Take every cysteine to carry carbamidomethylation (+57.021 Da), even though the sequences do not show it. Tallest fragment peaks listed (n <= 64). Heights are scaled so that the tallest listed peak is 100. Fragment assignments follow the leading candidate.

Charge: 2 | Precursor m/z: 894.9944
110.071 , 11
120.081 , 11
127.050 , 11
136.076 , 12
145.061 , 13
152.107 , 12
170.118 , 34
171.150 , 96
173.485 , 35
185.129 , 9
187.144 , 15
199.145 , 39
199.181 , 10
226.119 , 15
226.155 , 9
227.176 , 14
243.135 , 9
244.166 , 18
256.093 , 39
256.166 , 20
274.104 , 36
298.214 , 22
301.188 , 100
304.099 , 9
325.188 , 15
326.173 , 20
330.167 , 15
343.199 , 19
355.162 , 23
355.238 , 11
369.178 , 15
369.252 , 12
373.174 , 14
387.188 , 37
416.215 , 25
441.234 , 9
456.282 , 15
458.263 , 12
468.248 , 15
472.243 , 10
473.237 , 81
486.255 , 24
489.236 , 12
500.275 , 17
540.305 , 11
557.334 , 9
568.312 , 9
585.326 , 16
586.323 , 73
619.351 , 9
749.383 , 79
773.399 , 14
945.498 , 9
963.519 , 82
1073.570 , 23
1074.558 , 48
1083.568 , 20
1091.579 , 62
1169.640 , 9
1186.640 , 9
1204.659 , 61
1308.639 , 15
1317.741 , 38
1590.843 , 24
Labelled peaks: 244.166 = y(2) +PK | 301.188 = y(3) +G | 416.215 = y(4) +D | 473.237 = y(5) +G | 586.323 = y(6) +L | 749.383 = y(7) +Y | 963.519 = y(8) +K[hydroxyisobutyryl] | 1091.579 = y(9) +Q | 1204.659 = y(10) +I | 1317.741 = y(11) +L | 1590.843 = y(14) +GSE | 199.145 = b(2) +VV | 256.166 = b(3) +G | 343.199 = b(4) +S | 472.243 = b(5) +E | 585.326 = b(6) +L | 226.155 = y(2)-H2O | 568.312 = y(6)-H2O | 945.498 = y(8)-H2O | 1073.570 = y(9)-H2O | 1074.558 = y(9)-NH3 | 325.188 = b(4)-H2O | 1186.640 = b(10)-NH3 | 171.150 = a(2) | 557.334 = a(6) | 127.050 = int GS-H2O | 145.061 = int GS | 199.181 = int LI-CO | 227.176 = int LI | 243.135 = int EL | 256.093 = int GSE-H2O | 274.104 = int GSE | 330.167 = int SEL | 373.174 = int VGSE | 387.188 = int GSEL | 456.282 = int IQK[hydroxyisobutyryl] | 619.351 = int IQK[hydroxyisobutyryl]Y | 136.076 = imm(Y)
Best candidate: VVGSELIQK[hydroxyisobutyryl]YLGDGPK
Match probability: 0.90
Alternatives: none
Modified residues: hydroxyisobutyrylation on K9
Elemental formula: C81H133N19O26
Monoisotopic mass: 1787.9669 Da
Mass error: +4.1 ppm
Intensity explained: 75%
Cleavages seen: 13 of 15
Species: Mus musculus
Precursor neutral mass: 1787.974 Da
Residues the ladder does not order: P15-K16

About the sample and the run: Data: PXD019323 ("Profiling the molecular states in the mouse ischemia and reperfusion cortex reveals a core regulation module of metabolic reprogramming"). The sample originates from Mus musculus. Proteins were subjected to digestion with trypsin. Fragmentation was carried out by HCD, with Q Exactive Plus as the instrument.